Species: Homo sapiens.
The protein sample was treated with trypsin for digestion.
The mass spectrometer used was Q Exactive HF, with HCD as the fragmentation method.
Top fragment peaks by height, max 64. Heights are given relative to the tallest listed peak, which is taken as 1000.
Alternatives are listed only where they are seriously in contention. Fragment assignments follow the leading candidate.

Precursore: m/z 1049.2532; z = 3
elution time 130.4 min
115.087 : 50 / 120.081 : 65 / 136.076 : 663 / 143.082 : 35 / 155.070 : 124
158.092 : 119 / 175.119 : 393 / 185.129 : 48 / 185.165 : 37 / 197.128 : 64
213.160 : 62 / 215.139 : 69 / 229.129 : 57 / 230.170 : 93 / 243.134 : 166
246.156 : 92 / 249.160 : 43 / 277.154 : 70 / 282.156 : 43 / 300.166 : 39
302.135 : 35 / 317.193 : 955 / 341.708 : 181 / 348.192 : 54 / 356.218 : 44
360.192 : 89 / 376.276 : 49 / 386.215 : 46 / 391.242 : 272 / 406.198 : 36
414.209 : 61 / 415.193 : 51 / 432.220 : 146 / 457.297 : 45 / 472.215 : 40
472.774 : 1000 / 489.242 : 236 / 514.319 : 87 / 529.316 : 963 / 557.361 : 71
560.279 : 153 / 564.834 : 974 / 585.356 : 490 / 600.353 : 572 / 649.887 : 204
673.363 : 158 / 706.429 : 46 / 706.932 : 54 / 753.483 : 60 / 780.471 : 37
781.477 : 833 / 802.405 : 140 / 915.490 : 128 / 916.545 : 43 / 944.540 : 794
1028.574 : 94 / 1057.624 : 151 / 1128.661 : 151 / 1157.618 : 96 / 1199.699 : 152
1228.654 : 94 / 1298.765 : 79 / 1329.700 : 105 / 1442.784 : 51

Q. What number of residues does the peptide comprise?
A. Residue count: 29.

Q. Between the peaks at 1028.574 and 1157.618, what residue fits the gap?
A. The step is 129.044; glutamate (E) has residue mass 129.043 and matches it.

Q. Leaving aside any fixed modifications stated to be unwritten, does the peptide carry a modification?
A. Yes (a TMT 6/10/11-plex tag on the N-terminus and deamidation on N26).

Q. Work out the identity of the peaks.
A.
175.119 y1
246.156 y2
317.193 y3
432.220 y4
489.242 y5
560.279 y6
673.363 y7
802.405 y8
915.490 y9
1028.574 y10
1157.618 y11
1228.654 y12
1329.700 y13
1442.784 y14
457.297 b3
514.319 b4
585.356 b5
781.477 b7
944.540 b8
1057.624 b9
1128.661 b10
1199.699 b11
1298.765 b12
158.092 y1-17
229.129 y2-17
300.166 y3-17
414.209 y4-18
415.193 y4-17
472.215 y5-17
557.361 a5
753.483 a7
916.545 a8
115.087 internal AA-28
143.082 internal AA
185.129 internal LA
185.165 internal VL-28
197.128 internal PV
213.160 internal VL
215.139 internal LT
243.134 internal LE
249.160 internal YL-28
277.154 internal YL
302.135 internal TAE
348.192 internal YLA
356.218 internal EIL
360.192 internal PVY
406.198 internal LEY
136.076 Imm-Y
230.170 intact tag

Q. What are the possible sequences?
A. [TMT6plex]-VGAGAPVYLAAVLEYLTAEILELAGN[Deamidated]AAR
Posterior probability: 0.99

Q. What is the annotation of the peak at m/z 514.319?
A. The peak at m/z 514.319 is b4: the first 4 residues (VGAG), charge 1+.

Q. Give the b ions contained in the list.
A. b3, b4, b5, b7, b8, b9, b10, b11 and b12.

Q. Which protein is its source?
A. Histone H2A type 1-B/E (H2AC4, P04908), residues 44 to 72 (not unique: other genes encoding it, 9).

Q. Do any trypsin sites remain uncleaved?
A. There are none.